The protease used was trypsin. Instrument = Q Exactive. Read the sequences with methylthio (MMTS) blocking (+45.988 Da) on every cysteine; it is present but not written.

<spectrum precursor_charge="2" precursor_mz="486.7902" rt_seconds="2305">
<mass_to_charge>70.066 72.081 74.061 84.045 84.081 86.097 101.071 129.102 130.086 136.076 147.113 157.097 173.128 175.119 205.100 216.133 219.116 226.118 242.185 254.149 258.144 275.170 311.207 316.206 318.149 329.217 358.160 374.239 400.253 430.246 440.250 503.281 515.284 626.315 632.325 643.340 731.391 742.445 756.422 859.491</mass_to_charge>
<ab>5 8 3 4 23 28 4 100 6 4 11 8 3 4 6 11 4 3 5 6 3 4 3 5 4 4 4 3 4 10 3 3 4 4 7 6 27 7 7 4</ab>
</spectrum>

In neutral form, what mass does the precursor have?
The calculation (m/z − 1.00728) × 2 returns 971.566 Da.

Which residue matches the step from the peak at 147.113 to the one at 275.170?
Peak-to-peak difference 128.057; matches glutamine (Q), residue mass 128.059.

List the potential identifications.
IKVEEVQK - almost certain, 99%

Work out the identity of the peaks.
129.102 is y1-H2O, 86.097 is L/I immonium, 731.391 is y6, 84.081 is K-NH3 immonium, 147.113 is y1, 430.246 is y7(2+), 72.081 is V immonium, 632.325 is y5, 130.086 is y1-NH3, 242.185 is b2, 101.071 is Q immonium, 859.491 is y7, 275.170 is y2, 358.160 is int. VEE, 84.045 is E-H2O immonium, 258.144 is y2-NH3, 374.239 is y3, 503.281 is y4

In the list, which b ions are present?
b2.